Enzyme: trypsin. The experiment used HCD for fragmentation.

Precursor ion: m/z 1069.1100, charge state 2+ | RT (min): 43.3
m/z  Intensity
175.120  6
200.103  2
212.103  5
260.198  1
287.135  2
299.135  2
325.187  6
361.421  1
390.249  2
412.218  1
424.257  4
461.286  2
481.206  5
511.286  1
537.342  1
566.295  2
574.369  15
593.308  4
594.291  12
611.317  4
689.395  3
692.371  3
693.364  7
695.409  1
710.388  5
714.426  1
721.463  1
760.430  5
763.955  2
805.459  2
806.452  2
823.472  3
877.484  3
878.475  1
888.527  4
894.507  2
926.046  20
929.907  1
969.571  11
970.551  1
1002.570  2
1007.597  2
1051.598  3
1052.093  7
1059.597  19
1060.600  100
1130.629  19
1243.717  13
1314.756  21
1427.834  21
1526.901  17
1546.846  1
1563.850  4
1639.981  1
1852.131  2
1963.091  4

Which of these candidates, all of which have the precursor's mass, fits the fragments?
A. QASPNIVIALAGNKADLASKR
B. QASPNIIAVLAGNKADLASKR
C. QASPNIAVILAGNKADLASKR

A, QASPNIVIALAGNKADLASKR. b and y ions matched: 28 for A, 23 for B and 23 for C.

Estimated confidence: 99%
Interpreted peaks:
175.120	y1 +R
390.249	y3 +SK
461.286	y4 +A
574.369	y5 +L
689.395	y6 +D
760.430	y7 +A
888.527	y8 +K
1002.570	y9 +N
1059.597	y10 +G
1130.629	y11 +A
1243.717	y12 +L
1314.756	y13 +A
1427.834	y14 +I
714.426	y14++
1526.901	y15 +V
763.955	y15++
1639.981	y16 +I
926.046	y18++ +PN
969.571	y19++ +S
200.103	b2 +QA
287.135	b3 +S
611.317	b6 +PNI
710.388	b7 +V
823.472	b8 +I
894.507	b9 +A
1007.597	b10 +L
1563.850	b16
1963.091	b20
481.206	b5-NH3
593.308	b6-H2O
594.291	b6-NH3
692.371	b7-H2O
693.364	b7-NH3
805.459	b8-H2O
806.452	b8-NH3
877.484	b9-NH3
1546.846	b16-NH3
1060.600	parent-NH3++
212.103	internal-PN
299.135	internal-SPN
325.187	internal-PNI
412.218	internal-SPNI
424.257	internal-PNIV
537.342	internal-PNIVI